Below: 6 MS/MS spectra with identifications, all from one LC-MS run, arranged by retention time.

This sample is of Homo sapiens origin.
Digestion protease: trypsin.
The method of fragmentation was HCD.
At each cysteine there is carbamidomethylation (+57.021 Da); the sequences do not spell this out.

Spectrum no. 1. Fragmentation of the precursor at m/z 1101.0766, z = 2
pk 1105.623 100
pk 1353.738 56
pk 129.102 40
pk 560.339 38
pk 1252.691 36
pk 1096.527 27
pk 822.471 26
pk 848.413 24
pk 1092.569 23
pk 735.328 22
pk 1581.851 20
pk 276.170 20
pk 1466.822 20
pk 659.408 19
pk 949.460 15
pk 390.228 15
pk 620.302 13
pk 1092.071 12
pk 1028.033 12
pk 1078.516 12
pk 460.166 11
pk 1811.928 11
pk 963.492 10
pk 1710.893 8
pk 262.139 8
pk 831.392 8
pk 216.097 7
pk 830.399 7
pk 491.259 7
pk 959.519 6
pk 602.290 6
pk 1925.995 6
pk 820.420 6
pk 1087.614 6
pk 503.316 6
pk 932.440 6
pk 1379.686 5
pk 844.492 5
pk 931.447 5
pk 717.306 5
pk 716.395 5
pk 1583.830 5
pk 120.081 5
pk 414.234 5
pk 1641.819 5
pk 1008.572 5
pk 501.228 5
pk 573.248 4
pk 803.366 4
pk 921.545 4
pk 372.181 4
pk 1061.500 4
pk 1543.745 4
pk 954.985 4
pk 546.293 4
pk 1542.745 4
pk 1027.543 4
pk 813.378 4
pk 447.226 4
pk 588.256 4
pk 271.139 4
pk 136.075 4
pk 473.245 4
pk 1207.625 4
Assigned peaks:
m/z 262.139: y_2 +DK
m/z 503.316: y_4 +LK
m/z 560.339: y_5 +G
m/z 659.408: y_6 +V
m/z 822.471: y_7 +Y
m/z 921.545: y_8 +V
m/z 1008.572: y_9 +S
m/z 1105.623: y_10 +P
m/z 1252.691: y_11 +F
m/z 1353.738: y_12 +T
m/z 1466.822: y_13 +I
m/z 1581.851: y_14 +D
m/z 1710.893: y_15 +E
m/z 1925.995: y_17 +NT
m/z 963.492: y_17++
m/z 1027.543: y_18++ +K
m/z 276.170: b_2 +FK
m/z 491.259: b_4 +NT
m/z 620.302: b_5 +E
m/z 735.328: b_6 +D
m/z 848.413: b_7 +I
m/z 949.460: b_8 +T
m/z 1096.527: b_9 +F
m/z 1379.686: b_12 +PSV
m/z 1542.745: b_13 +Y
m/z 1641.819: b_14 +V
m/z 1811.928: b_16 +GL
m/z 1028.033: b_18++ +KD
m/z 129.102: y_1-H2O
m/z 1087.614: y_10-H2O
m/z 954.985: y_17-NH3++
m/z 473.245: b_4-H2O
m/z 602.290: b_5-H2O
m/z 830.399: b_7-H2O
m/z 831.392: b_7-NH3
m/z 931.447: b_8-H2O
m/z 932.440: b_8-NH3
m/z 1078.516: b_9-H2O
m/z 820.420: a_7
m/z 1092.071: precursor-H2O++
m/z 1092.569: precursor-NH3++
m/z 216.097: NT internal
m/z 414.234: GLKD internal
m/z 447.226: PSVY internal
m/z 460.166: NTED internal
m/z 546.293: PSVYV internal
m/z 120.081: imm. F
m/z 136.075: imm. Y
m/z 1543.745: b_13 13C
Best candidate: FKNTEDITFPSVYVGLKDK 99%

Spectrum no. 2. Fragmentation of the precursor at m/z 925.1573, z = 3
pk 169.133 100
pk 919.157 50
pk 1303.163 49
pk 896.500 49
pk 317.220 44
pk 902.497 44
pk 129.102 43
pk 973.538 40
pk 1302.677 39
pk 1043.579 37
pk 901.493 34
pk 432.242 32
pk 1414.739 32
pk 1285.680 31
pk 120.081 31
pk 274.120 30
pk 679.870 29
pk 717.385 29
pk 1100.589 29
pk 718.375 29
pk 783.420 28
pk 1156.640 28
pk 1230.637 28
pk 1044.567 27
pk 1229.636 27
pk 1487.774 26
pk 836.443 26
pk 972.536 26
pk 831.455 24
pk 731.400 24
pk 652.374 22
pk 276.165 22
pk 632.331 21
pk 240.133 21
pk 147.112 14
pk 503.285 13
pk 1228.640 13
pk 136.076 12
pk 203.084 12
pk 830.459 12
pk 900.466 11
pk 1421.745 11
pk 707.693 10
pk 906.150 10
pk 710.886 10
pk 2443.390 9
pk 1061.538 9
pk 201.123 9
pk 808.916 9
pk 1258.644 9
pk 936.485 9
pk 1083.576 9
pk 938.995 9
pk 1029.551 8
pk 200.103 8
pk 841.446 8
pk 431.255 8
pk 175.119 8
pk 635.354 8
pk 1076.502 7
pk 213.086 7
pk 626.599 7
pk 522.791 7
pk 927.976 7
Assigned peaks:
m/z 147.112: y_1 +K
m/z 317.220: y_3 +GI
m/z 431.255: y_4 +N
m/z 717.385: y_7 +SQA
m/z 830.459: y_8 +L
m/z 901.493: y_9 +A
m/z 972.536: y_10 +A
m/z 1100.589: y_11 +Q
m/z 1229.636: y_12 +E
m/z 129.102: y_1-H2O
m/z 1083.576: y_11-NH3
m/z 927.976: b_16-H2O++
m/z 919.157: precursor-H2O+++
m/z 120.081: imm. F
m/z 1230.637: y_12 13C
Best candidate: [Acetyl]-KAQANVMLFLEEKEQAALSQANGIK 85% or K[Acetyl]AQANVMLFLEEKEQAALSQANGIK 5%
Same sequence; the site is what is uncertain.

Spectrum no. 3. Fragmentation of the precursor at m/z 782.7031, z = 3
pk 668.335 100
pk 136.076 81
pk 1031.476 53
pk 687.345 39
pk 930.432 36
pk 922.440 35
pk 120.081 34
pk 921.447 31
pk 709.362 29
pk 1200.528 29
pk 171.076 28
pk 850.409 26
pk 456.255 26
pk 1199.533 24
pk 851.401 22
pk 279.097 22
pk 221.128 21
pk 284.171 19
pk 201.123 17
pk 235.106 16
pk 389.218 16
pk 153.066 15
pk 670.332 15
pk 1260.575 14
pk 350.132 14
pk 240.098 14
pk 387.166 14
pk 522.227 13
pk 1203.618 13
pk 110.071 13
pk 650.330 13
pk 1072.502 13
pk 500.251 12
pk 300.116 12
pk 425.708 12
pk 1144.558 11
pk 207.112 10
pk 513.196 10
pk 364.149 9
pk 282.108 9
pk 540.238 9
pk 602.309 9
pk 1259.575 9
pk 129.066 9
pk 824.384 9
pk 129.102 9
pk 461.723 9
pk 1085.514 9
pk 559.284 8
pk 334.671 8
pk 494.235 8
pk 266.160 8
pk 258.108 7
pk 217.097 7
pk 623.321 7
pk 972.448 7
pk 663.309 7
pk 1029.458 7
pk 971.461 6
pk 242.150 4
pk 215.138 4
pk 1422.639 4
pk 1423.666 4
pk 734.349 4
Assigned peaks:
m/z 284.171: y_2 +HK
m/z 456.255: y_4 +TA
m/z 668.335: y_6 +PD
m/z 334.671: y_6++
m/z 930.432: y_8 +FD
m/z 1031.476: y_9 +T
m/z 1144.558: y_10 +I
m/z 300.116: b_2 +[Acetyl]-EQ
m/z 129.102: y_1-H2O
m/z 266.160: y_2-H2O
m/z 650.330: y_6-H2O
m/z 282.108: b_2-H2O
m/z 215.138: IT internal
m/z 242.150: LQ internal
m/z 364.149: TFD internal
m/z 389.218: QFL internal
m/z 522.227: PDTAH internal
m/z 110.071: imm. H
m/z 120.081: imm. F
m/z 136.076: imm. Y
Best candidate: [Acetyl]-EQFLQYVHDITFDPDTAHK 99%

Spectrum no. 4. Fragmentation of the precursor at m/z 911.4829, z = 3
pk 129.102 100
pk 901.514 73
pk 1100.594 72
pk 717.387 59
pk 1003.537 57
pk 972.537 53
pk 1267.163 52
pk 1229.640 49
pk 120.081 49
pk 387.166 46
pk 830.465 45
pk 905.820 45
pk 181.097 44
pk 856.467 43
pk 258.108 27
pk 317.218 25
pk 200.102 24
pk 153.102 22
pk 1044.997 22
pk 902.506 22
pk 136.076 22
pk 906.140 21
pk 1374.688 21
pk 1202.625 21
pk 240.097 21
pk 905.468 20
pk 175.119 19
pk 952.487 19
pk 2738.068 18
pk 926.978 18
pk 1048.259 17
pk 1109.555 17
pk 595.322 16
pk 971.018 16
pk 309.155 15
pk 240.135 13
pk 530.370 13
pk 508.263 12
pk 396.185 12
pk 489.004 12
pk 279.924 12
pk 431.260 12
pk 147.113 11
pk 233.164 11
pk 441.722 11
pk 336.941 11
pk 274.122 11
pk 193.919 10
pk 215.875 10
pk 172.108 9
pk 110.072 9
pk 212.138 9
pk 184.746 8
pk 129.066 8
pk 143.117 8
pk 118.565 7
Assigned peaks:
m/z 147.113: y_1 +K
m/z 317.218: y_3 +GI
m/z 431.260: y_4 +N
m/z 717.387: y_7 +SQA
m/z 830.465: y_8 +L
m/z 901.514: y_9 +A
m/z 972.537: y_10 +A
m/z 1100.594: y_11 +Q
m/z 1229.640: y_12 +E
m/z 1202.625: y_22++
m/z 856.467: b_8
m/z 1003.537: b_9 +F
m/z 1374.688: b_12 +LEE
m/z 129.102: y_1-H2O
m/z 595.322: b_6-NH3
m/z 905.468: precursor-NH3+++
m/z 172.108: AQ-CO internal
m/z 200.102: AQ internal
m/z 240.097: EQ-H2O internal
m/z 258.108: EQ internal
m/z 120.081: imm. F
Best candidate: KAQANVMLFLEEKEQAALSQANGIK via the M+1 peak 90%

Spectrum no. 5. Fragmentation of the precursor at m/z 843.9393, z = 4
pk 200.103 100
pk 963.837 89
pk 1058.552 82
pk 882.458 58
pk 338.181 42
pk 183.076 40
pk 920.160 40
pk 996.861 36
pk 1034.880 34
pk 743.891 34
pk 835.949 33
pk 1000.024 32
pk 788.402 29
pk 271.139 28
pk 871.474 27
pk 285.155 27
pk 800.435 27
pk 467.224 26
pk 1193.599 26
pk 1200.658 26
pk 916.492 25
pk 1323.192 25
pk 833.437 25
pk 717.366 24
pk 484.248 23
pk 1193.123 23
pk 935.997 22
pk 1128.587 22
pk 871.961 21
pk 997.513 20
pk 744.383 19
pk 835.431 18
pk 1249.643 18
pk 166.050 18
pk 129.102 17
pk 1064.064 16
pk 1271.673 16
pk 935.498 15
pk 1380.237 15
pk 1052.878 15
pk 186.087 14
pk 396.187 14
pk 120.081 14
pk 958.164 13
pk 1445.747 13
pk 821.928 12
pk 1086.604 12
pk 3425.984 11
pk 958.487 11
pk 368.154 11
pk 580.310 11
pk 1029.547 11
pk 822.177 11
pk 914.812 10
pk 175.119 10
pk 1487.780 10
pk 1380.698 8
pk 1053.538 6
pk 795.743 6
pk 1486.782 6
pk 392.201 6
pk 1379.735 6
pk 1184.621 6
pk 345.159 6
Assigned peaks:
m/z 175.119: y_1 +R
m/z 338.181: y_2 +Y
m/z 467.224: y_3 +E
m/z 580.310: y_4 +L
m/z 717.366: y_5 +H
m/z 788.402: y_6 +A
m/z 916.492: y_7 +K
m/z 1086.604: y_9 +GI
m/z 1200.658: y_10 +N
m/z 1271.673: y_11 +A
m/z 1486.782: y_13 +SQ
m/z 743.891: y_13++
m/z 800.435: y_14++ +L
m/z 835.949: y_15++ +A
m/z 871.474: y_16++ +A
m/z 935.498: y_17++ +Q
m/z 1000.024: y_18++ +E
m/z 1064.064: y_19++ +K
m/z 1128.587: y_20++ +E
m/z 1193.123: y_21++ +E
m/z 795.743: y_21+++
m/z 1249.643: y_22++ +L
m/z 833.437: y_22+++
m/z 1323.192: y_23++ +F
m/z 882.458: y_23+++
m/z 1379.735: y_24++ +L
m/z 920.160: y_24+++
m/z 963.837: y_25+++ +M
m/z 996.861: y_26+++ +V
m/z 1034.880: y_27+++ +N
m/z 1058.552: y_28+++ +A
m/z 200.103: b_2 +AQ
m/z 271.139: b_3 +A
m/z 484.248: b_5 +NV
m/z 183.076: b_2-NH3
m/z 368.154: b_4-NH3
m/z 186.087: AN internal
m/z 285.155: ANV internal
m/z 345.159: NVM internal
m/z 392.201: MLF internal
m/z 120.081: imm. F
m/z 935.997: y_17++ 13C
m/z 1380.237: y_24++ 13C
m/z 1487.780: y_13 13C
Best candidate: AQANVMLFLEEKEQAALSQANGIKAHLEYR 99%

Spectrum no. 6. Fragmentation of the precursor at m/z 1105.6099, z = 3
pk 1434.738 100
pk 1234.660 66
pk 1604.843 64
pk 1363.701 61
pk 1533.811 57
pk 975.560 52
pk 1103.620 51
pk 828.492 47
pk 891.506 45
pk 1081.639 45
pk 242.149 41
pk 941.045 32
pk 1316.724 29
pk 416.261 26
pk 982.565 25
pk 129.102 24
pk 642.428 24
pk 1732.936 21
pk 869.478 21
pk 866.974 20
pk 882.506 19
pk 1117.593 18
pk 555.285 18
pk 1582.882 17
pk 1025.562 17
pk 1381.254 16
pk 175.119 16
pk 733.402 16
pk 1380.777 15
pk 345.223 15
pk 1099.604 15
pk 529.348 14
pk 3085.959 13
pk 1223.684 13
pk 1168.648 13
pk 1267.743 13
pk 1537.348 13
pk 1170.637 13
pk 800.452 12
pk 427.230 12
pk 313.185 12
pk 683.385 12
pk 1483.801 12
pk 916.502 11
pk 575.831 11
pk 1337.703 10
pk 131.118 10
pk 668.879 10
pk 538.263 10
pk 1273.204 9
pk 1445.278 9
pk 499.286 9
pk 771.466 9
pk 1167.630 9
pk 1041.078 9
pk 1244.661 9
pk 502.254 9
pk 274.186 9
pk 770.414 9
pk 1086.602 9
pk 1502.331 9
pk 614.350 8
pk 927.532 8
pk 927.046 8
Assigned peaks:
m/z 175.119: y_1 +R
m/z 274.186: y_2 +V
m/z 345.223: y_3 +A
m/z 416.261: y_4 +A
m/z 529.348: y_5 +L
m/z 642.428: y_6 +L
m/z 771.466: y_7 +E
m/z 828.492: y_8 +G
m/z 975.560: y_9 +F
m/z 1103.620: y_10 +Q
m/z 1234.660: y_11 +M
m/z 1363.701: y_12 +E
m/z 1434.738: y_13 +A
m/z 1533.811: y_14 +V
m/z 1604.843: y_15 +A
m/z 1732.936: y_16 +K
m/z 866.974: y_16++
m/z 916.502: y_17++ +V
m/z 1117.593: y_21++
m/z 1223.684: y_23++ +LV
m/z 1273.204: y_24++ +V
m/z 1316.724: y_25++ +S
m/z 1380.777: y_26++ +K
m/z 1537.348: y_29++ +ANQ
m/z 242.149: b_2 +LQ
m/z 313.185: b_3 +A
m/z 427.230: b_4 +N
m/z 555.285: b_5 +Q
m/z 683.385: b_6 +K
m/z 770.414: b_7 +S
m/z 869.478: b_8 +V
m/z 982.565: b_9 +L
m/z 1081.639: b_10 +V
m/z 1267.743: b_12 +SV
m/z 1483.801: b_14 +SE
m/z 1582.882: b_15 +V
m/z 891.506: b_17++ +KA
m/z 941.045: b_18++ +V
m/z 1041.078: b_20++ +AE
m/z 1170.637: b_22++ +MQ
m/z 1086.602: y_10-NH3
m/z 538.263: b_5-NH3
m/z 575.831: b_11-H2O++
m/z 668.879: b_13-H2O++
m/z 733.402: b_14-H2O++
m/z 882.506: b_17-H2O++
m/z 1099.604: precursor-H2O+++
Best candidate: LQANQKSVLVSVSEVKAVAEMQFGELLAAVR 99%